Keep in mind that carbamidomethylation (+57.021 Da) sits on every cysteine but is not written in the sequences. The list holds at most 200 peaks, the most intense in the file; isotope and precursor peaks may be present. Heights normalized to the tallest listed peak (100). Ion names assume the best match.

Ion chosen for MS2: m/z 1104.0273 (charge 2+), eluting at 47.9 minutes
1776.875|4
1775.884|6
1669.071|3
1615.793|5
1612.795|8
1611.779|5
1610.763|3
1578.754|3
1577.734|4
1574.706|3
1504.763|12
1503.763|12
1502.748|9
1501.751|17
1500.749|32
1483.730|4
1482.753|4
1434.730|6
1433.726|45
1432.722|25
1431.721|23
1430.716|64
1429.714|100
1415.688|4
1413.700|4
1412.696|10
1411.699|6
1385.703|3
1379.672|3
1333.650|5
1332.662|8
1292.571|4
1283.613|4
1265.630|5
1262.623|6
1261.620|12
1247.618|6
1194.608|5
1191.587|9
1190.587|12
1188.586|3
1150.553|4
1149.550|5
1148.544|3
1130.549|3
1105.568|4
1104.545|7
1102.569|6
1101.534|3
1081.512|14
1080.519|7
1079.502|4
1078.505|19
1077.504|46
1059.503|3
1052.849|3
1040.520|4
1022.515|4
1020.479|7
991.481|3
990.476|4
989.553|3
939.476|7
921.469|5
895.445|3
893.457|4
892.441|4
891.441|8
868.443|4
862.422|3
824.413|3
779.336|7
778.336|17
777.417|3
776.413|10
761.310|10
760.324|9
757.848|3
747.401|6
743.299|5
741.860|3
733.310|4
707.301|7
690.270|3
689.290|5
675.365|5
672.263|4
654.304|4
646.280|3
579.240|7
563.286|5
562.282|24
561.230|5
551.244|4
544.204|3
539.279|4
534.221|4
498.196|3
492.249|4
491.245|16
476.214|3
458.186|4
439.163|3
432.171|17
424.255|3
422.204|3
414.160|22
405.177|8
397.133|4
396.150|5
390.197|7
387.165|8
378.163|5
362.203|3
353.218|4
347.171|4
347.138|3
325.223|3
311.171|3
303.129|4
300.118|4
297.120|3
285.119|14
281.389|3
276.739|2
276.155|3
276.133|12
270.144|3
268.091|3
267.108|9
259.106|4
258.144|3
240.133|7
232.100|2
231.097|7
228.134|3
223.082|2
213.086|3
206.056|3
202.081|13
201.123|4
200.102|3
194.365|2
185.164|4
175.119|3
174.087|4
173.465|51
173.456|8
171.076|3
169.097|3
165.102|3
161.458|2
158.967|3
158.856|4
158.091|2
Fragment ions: 169.097 internal-AP | 174.087 a2 | 200.102 internal-QA | 202.081 b2 | 213.086 internal-TE-18 | 231.097 internal-TE | 232.100 internal-TE iso1 | 240.133 internal-APA | 258.144 y2-18 | 276.133 internal-FQ | 276.155 y2 | 285.119 b3-18 | 303.129 b3 | 311.171 internal-APAA | 347.171 internal-FQA | 353.218 internal-PAAI | 378.163 internal-TEF | 387.165 internal-EFQ-18 | 390.197 y3 | 405.177 internal-EFQ | 414.160 b4-18 | 432.171 b4 | 476.214 internal-EFQA | 491.245 y4 | 492.249 y4 iso1 | 539.279 internal-PAAIGE | 551.244 a5 | 561.230 b5-18 | 562.282 y5 | 563.286 y5 iso1 | 579.240 b5 | 675.365 y6 | 689.290 b6-18 | 690.270 b6-17 | 707.301 b6 | 760.324 b7-18 | 761.310 b7-17 | 776.413 y7 | 777.417 y7 iso1 | 778.336 b7 | 779.336 b7 iso1 | 891.441 y8 | 892.441 y8 iso1 | 1020.479 y9 | 1077.504 y10 | 1078.505 y10 iso1 | 1079.502 y10 iso2 | 1130.549 b11 | 1190.587 y11 | 1191.587 y11 iso1 | 1261.620 y12 | 1262.623 y12 iso1 | 1332.662 y13 | 1411.699 y14-18 | 1412.696 y14-17 | 1413.700 y14-17 iso1 | 1429.714 y14 | 1430.716 y14 iso1 | 1431.721 y14 iso2 | 1432.722 y14 iso3 | 1482.753 y15-18 | 1483.730 y15-17 | 1500.749 y15 | 1501.751 y15 iso1 | 1502.748 y15 iso2 | 1503.763 y15 iso3 | 1611.779 y16-17 | 1612.795 y16-17 iso1 | 1775.884 y17 | 1776.875 y17 iso1
Rank 1: NSTEFQAPAAIGEDTIATNEK (99%)
Modified residues: none
Calculated monoisotopic mass: 2206.0390 Da
Precursor mass error: +0.5 ppm
Explained intensity: 64%
Backbone bonds with an ion: 18 of 20
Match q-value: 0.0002
Order not fixed by the main ion series: N1-S2, E20-K21

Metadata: The protein sample was treated with trypsin for digestion. Setup: Orbitrap Fusion, HCD.